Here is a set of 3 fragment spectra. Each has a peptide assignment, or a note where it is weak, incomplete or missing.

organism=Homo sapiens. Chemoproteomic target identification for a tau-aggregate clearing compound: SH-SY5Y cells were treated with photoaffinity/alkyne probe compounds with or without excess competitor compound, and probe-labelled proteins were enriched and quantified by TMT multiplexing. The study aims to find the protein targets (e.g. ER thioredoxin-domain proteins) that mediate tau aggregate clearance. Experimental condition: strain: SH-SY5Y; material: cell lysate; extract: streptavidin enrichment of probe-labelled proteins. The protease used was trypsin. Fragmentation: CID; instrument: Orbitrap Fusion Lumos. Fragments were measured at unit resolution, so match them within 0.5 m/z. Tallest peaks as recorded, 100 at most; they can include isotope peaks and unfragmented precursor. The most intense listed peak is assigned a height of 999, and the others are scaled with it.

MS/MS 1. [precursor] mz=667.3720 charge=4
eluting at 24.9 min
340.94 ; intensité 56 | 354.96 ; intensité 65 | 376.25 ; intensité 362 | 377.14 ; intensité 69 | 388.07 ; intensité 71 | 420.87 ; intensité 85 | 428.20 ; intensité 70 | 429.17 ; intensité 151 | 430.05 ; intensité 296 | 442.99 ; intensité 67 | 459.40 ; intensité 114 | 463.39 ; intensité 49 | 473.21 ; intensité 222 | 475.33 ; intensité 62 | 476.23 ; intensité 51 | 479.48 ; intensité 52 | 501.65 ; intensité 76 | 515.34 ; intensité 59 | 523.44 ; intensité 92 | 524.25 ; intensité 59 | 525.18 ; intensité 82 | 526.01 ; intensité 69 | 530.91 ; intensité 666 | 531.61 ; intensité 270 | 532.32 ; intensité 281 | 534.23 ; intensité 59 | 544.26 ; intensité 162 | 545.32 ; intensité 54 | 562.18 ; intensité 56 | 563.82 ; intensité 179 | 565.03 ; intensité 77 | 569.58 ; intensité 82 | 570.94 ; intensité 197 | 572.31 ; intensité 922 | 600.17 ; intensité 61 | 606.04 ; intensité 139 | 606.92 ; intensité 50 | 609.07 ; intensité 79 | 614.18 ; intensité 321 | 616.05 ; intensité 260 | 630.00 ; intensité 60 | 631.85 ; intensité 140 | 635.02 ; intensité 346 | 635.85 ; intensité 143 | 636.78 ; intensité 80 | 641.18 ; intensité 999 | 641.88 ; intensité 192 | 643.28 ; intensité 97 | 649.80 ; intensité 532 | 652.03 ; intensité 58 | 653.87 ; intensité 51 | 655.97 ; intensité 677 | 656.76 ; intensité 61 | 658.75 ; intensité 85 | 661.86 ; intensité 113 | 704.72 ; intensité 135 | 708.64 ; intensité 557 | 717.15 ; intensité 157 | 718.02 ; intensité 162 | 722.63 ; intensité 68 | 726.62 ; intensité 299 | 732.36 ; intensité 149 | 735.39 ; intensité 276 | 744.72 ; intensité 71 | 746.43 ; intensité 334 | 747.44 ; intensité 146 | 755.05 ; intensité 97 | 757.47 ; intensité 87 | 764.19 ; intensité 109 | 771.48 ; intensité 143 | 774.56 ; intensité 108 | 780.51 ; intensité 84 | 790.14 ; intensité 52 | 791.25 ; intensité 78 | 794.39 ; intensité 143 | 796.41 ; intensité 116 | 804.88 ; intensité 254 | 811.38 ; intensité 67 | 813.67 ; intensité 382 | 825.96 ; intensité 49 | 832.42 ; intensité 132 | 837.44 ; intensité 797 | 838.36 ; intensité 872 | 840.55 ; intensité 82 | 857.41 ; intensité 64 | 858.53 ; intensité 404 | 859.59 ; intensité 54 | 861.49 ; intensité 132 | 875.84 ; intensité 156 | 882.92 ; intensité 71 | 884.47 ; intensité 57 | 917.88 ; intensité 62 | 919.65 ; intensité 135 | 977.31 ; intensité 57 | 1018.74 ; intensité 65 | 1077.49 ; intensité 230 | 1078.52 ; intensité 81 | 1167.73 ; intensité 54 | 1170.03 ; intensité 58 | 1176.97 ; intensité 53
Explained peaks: 376.25 = y(1), 377.14 = y(1) isotope, 429.17 = b(2), 459.40 = y(4) 2+, 473.21 = y(2), 544.26 = b(3), 545.32 = b(3) isotope, 641.18 = y(11) 3+, 708.64 = y(13) 3+, 718.02 = b(9) 2+, 746.43 = b(5) or b(10) 2+, 875.84 = b(12) 2+, 1018.74 = y(12) 2+, 1077.49 = b(8), 1078.52 = b(8) isotope
Proposed peptide: K[+229.1629]ADSDSEDK[+229.1629]GEESK[+229.1629]PK[+229.1629]
Certainty: tentative, 60%
Other candidates: [+229.1629]-KADSDSEDK[+229.1629]GEESK[+229.1629]PK[+229.1629] (doubtful, 10%)
Positional isomers that this scan does not fully resolve.

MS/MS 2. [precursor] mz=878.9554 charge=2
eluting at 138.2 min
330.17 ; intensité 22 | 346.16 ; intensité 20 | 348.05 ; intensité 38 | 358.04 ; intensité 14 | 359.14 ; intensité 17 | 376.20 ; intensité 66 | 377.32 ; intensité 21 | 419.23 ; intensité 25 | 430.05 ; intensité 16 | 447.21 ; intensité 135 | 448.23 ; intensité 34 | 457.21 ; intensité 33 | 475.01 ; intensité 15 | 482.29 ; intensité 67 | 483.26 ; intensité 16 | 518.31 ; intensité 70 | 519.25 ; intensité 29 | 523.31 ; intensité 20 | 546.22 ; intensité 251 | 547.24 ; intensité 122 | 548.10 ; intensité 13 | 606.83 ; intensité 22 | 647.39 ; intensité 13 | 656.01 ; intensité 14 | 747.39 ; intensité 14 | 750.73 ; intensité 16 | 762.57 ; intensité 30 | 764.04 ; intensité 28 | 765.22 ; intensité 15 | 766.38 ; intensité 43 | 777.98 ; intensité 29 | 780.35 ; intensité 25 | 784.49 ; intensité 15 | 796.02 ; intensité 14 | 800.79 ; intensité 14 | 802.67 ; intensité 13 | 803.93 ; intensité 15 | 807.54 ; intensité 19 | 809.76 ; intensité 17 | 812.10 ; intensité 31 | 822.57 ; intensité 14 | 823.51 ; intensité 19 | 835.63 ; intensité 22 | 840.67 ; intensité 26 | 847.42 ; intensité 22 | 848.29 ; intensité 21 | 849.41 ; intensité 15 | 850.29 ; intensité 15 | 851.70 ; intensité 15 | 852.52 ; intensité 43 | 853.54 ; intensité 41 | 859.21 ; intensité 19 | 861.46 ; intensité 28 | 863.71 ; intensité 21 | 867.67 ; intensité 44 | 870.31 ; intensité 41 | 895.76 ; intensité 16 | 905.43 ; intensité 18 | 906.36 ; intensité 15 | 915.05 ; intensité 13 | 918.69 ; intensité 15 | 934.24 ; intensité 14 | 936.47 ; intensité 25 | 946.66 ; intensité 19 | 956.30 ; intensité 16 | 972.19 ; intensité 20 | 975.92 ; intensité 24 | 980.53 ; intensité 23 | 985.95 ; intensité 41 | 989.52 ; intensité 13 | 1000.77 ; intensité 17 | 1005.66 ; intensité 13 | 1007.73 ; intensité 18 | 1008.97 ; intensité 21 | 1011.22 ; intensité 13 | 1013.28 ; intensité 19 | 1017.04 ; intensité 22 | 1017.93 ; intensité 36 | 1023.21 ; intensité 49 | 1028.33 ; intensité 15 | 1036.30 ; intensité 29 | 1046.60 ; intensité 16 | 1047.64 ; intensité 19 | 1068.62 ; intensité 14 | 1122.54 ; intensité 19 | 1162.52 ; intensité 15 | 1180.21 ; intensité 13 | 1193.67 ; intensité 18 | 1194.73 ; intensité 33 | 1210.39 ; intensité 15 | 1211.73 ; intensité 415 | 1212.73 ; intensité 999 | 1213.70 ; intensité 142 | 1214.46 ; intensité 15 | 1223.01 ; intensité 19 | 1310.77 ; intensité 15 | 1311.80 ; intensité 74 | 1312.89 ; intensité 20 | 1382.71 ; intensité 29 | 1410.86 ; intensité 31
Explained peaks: 330.17 = b(3)-H2O, 348.05 = b(3), 376.20 = y(1), 377.32 = y(1) isotope, 419.23 = a(4), 447.21 = b(4), 448.23 = b(4) isotope, 518.31 = a(5), 546.22 = b(5), 547.24 = b(5) isotope, 852.52 = y(5), 1211.73 = y(8)
Proposed peptide: AEM[+15.9949]VVPDFSELFK[+229.1629]
Certainty: confident, 98%
Other candidates: none found

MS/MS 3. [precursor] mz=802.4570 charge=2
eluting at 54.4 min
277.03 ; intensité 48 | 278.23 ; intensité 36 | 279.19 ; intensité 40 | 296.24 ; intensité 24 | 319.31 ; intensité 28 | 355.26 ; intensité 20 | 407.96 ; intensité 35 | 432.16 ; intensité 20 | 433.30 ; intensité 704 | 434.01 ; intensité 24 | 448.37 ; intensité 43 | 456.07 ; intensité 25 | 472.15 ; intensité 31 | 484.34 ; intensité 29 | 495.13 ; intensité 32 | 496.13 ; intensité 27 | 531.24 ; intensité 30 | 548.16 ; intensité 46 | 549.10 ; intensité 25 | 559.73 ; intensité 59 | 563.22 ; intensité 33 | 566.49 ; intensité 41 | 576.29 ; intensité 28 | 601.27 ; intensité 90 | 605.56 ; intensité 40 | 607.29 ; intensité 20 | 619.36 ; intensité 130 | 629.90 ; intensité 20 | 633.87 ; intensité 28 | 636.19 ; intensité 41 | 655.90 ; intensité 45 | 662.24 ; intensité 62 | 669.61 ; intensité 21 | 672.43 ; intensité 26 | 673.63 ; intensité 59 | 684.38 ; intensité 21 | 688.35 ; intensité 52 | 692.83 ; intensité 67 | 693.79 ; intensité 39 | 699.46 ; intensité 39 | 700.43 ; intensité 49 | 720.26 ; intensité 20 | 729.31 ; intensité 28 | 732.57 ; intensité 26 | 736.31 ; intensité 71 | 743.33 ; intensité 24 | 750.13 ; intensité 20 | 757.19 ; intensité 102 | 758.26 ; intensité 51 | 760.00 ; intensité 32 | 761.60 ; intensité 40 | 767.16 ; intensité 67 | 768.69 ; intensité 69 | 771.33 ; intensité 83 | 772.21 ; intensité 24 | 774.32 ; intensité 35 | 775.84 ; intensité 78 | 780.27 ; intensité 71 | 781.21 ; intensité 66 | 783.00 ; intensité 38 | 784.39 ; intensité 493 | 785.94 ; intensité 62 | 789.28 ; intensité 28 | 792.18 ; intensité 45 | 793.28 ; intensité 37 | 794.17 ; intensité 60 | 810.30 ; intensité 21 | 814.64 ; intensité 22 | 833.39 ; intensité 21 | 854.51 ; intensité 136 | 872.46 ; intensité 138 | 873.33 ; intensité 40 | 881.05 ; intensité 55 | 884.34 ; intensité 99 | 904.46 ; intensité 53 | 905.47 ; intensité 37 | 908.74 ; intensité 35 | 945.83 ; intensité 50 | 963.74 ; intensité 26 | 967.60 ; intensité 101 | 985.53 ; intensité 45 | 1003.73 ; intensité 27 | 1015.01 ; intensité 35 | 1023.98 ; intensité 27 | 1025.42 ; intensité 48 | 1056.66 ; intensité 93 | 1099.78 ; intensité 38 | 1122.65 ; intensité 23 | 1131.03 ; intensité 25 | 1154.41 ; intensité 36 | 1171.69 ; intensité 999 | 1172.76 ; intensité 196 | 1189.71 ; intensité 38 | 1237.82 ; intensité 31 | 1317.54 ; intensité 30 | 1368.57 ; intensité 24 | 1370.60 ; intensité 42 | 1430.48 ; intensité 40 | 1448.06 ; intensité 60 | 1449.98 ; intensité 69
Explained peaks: 433.30 = y(2), 601.27 = b(4), 619.36 = y(4), 672.43 = a(5), 700.43 = b(5), 732.57 = y(5), 771.33 = b(6), 772.21 = b(6) isotope, 854.51 = b(7)-H2O, 872.46 = b(7), 873.33 = b(7) isotope, 904.46 = y(7), 905.47 = y(7) isotope, 967.60 = b(8)-H2O, 985.53 = b(8), 1056.66 = b(9), 1171.69 = b(10), 1172.76 = b(10) isotope, 1189.71 = y(10)
Proposed peptide: [+229.1629]-GQGEVATIAN[+0.9840]GK[+229.1629]
Certainty: confident, 99%
Other candidates: none found